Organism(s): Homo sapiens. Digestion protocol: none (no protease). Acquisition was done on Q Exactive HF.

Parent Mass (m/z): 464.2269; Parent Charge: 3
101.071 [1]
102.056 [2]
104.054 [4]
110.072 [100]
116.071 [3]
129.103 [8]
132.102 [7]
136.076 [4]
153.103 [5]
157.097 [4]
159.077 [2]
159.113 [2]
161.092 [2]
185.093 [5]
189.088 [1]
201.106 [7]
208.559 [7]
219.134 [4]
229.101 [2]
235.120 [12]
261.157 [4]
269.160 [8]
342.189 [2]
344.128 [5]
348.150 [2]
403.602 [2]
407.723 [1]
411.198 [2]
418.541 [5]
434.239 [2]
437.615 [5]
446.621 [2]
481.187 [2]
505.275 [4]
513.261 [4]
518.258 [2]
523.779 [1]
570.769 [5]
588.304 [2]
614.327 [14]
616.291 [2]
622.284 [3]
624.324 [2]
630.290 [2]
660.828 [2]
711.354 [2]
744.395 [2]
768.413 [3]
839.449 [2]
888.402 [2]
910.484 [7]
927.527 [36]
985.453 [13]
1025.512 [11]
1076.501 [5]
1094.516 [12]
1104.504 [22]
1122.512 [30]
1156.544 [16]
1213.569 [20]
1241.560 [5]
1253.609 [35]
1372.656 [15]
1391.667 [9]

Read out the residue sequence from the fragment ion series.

The precursor, m/z 464.2269 with charge state 3+, has neutral mass 1389.659 Da.

Starting from water plus a proton (19.018), the y series reads from the C-terminus:
y1 132.102: +113.084 = L/I
y2 269.160: +137.058 = H
y(n) 768.413: +499.253 = a gap of unknown composition
y(n) 839.449: +71.036 = A
y(n) 910.484: +71.035 = A
y(n) 1025.512: +115.028 = D
y(n) 1156.544: +131.032 = M
y(n) 1253.609: +97.065 = P
Subtract the last y ion from the whole peptide (MH+): 137.06 = H

With a proton (1.007) as the starting point, the b ladder from the N-terminus reads:
b2 235.120: +234.113 = a mass that would fit A + Y, or F + S, or H + P
b4 481.187: +246.067 = a mass that would fit D + M
b(n) 1122.512: +641.325 = a gap of unknown composition
Spacing between the final b ion and MH+ minus water: 250.14 = a mass that would fit H + L/I

The steps fix HPMDAA(499.253 Da)HL, where a mass stands for residues that they leave open. Each L may be isoleucine.

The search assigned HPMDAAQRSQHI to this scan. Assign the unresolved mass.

499.253 Da is QRSQ, whose residues add up to 499.250.
Whole peptide: calculated 1389.657 Da, measured 1389.659.

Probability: 99%
Fragment annotation:
imm Q 101.071
imm M 104.054
imm H 110.072
y1+ 132.102
int PM-CO 201.106
int PM 229.101
b2+ 235.120
y2+ 269.160
int PMD 344.128
b3-H2O+ 348.150
y11+++ 418.541
b4+ 481.187
y9++ 513.261
b11++ 630.290
y6+ 768.413
y7+ 839.449
y8+ 910.484
y9+ 1025.512
a10+ 1094.516
b10-H2O+ 1104.504
b10+ 1122.512
y10+ 1156.544
b11-H2O+ 1241.560
y11+ 1253.609